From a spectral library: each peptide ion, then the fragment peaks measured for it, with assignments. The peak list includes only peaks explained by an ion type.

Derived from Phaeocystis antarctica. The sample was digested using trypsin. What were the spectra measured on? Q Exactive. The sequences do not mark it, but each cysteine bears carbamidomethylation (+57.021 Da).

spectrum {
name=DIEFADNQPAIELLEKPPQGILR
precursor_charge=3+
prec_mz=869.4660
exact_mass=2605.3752
m/e,Intensity,assignment
187.0717,2.2,AD internal
201.1232,88.5,a2
215.1386,3.7,IE-CO internal
219.1134,3.3,FA internal
226.1183,7.1,QP internal
229.1181,47.0,b2
230.0776,2.3,DN internal
243.1080,4.2,NQ internal
243.1343,7.4,IE internal
249.1230,10.6,EF-CO internal
277.1174,7.5,EF internal
282.1816,5.4,PAI internal
301.1169,3.1,ADN internal
334.1387,3.8,FAD internal
358.1625,33.7,b3
390.7382,3.8,y7++
411.2252,15.7,PAIE internal
429.1740,4.4,ADNQ internal
505.2295,4.2,b4
524.3118,9.1,PAIEL internal
637.3915,5.7,PAIELL internal
683.4247,7.9,y6
763.4448,2.1,y7-NH3
780.4721,100.0,y7
837.5011,41.7,y15++
893.0188,7.9,y16-NH3++
908.5676,26.1,y8
958.5475,7.8,y17++
1007.5546,3.7,y18-NH3++
1016.0671,10.8,y18++
1037.6123,18.3,y9
1051.5835,12.3,y19++
1125.1145,4.4,y20++
1125.6196,9.4,y20++ iso1
1150.6969,16.8,y10
1263.7871,11.1,y11
1392.8202,21.9,y12
1505.9032,5.2,y13
1576.9250,4.5,y14
1673.9948,20.9,y15
}
Certainty: 0.99

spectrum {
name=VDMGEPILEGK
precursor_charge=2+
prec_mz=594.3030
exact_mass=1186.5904
m/e,Intensity,assignment
84.0447,12.0,imm. E-H2O
84.0810,20.9,imm. K-NH3
86.0968,100.0,imm. L/I
88.0393,3.6,imm. D
102.0552,11.9,imm. E
104.0529,36.0,imm. M
129.1017,24.4,y1-H2O
130.0858,6.0,y1-NH3
147.1124,17.2,y1
187.1067,15.8,a2
204.1339,12.9,y2
215.1021,17.0,b2
333.1816,4.1,y3
446.2617,5.9,y4
656.3943,24.0,y6
842.4634,9.8,y8
1088.5283,4.3,y10
}
Certainty: 0.99

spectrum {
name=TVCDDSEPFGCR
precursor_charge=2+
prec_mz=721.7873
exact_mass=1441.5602
m/e,Intensity,assignment
102.0551,2.5,imm. E
120.0808,7.7,imm. F
133.0430,31.6,imm. C(cam)
158.0920,2.6,y1-NH3
173.1282,100.0,a2
175.1192,18.6,y1
183.1124,2.7,b2-H2O
201.1230,18.0,b2
218.0600,1.8,GC internal
260.1059,2.4,VC internal
276.0643,16.7,CD internal
375.1404,2.0,y3-NH3
391.0900,12.5,CDD internal
392.1709,10.7,y3
478.1209,2.4,CDDS internal
539.2385,2.6,y4
619.2627,9.0,y5-NH3
636.2919,79.5,y5
765.3350,8.1,y6
852.3655,24.2,y7
967.3853,21.3,y8
1082.4175,21.9,y9
1224.4308,2.4,y10-H2O
1242.4496,34.1,y10
}
Certainty: 0.99

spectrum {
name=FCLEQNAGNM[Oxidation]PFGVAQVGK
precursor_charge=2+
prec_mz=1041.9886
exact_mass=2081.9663
m/e,Intensity,assignment
186.1232,11.9,y2-H2O
200.1027,18.3,AQ internal
204.1338,56.4,y2
228.1339,11.1,QV internal
303.2019,51.3,y3
308.1042,86.3,b2
414.2347,17.6,y4-NH3
421.1895,16.6,b3
431.2597,17.1,y4
502.2977,76.3,y5
658.3837,44.2,y7
902.5064,100.0,y9
1156.6033,42.8,y12-CH4SO
}
Certainty: 0.99

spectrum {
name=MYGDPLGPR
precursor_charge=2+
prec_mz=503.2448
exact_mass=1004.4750
m/e,Intensity,assignment
70.0658,25.0,imm. P
86.0969,100.0,imm. L/I
104.0531,40.4,imm. M
136.0755,21.4,imm. Y
158.0920,5.4,y1-NH3
175.1190,22.6,y1
267.1156,44.1,a2
312.1642,3.3,y3-NH3
329.1898,5.4,y3
539.3292,50.5,y5
711.3702,11.1,y7
874.4354,7.3,y8
}
Certainty: 0.98